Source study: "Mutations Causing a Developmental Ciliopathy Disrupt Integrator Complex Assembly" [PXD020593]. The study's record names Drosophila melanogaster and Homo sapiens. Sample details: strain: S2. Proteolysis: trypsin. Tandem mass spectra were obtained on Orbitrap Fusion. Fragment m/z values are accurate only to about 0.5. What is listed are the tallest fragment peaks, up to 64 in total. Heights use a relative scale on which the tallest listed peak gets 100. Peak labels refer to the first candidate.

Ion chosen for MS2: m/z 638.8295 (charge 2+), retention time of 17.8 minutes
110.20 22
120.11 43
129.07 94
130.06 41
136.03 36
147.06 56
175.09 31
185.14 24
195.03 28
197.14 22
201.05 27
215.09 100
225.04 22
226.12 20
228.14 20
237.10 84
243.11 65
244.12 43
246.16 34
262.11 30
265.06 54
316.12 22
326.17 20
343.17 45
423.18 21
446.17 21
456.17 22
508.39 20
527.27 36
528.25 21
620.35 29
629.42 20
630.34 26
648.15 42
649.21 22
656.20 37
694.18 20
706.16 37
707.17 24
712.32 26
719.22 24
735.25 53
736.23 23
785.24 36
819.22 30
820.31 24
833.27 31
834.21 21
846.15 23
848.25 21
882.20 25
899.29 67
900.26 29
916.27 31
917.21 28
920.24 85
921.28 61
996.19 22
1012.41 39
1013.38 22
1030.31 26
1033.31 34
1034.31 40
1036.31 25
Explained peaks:
* 147.06 = y1+
* 833.27 = y7+
* 1033.31 = y9+
* 819.22 = b7+
* 920.24 = y8+ or b8+
* 834.21 = y7+ 13C
Best match: KDLSSC(+57.02)QTPLK
Chance of being right: 70%
Alternative assignments: anything else, probability 30%
Observed mass: 1275.644 Da